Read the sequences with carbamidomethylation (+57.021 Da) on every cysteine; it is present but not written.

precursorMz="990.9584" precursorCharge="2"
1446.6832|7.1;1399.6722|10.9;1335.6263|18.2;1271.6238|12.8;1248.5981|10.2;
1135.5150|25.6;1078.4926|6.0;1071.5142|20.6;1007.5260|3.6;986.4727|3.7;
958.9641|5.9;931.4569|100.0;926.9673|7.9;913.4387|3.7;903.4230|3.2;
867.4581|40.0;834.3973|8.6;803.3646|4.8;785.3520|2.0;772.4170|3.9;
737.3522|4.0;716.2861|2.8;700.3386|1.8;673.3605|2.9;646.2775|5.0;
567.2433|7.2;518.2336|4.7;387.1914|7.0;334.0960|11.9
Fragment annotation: b5 at 518.2336 | y5 at 567.2433 | b6 at 646.2775 | b7-NH3 at 716.2861 | y7 at 737.3522 | y8 at 834.3973 | y9-CH4SO at 867.4581 | b9 at 903.4230 | y9-H2O at 913.4387 | y9 at 931.4569 | prec-CH4SO^2 at 958.9641 | y11-CH4SO at 1071.5142 | y10 at 1078.4926 | y11 at 1135.5150 | y12 at 1248.5981 | y13-CH4SO at 1271.6238 | y13 at 1335.6263 | y14-NH3 at 1446.6832
Likeliest peptide: MSDLAQSLGM(ox)PPGLSEGM(ox)K
Assignment confidence: 0.99
Chemical formula: C81H137N21O30S3 | Calculated monoisotopic mass: 1979.9002 Da | Explained intensity: 83% | Cleavages seen: 9 of 18 | Taxon: Arabidopsis thaliana | Measured neutral mass: 1979.902 Da

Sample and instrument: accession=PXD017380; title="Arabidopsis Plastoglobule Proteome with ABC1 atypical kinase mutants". Organism(s): Arabidopsis thaliana. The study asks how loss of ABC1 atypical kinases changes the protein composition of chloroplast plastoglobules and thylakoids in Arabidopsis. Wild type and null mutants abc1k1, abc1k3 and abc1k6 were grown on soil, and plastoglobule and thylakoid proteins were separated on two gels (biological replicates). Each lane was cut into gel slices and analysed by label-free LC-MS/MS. Cleaved with trypsin. MS instrument: Q Exactive.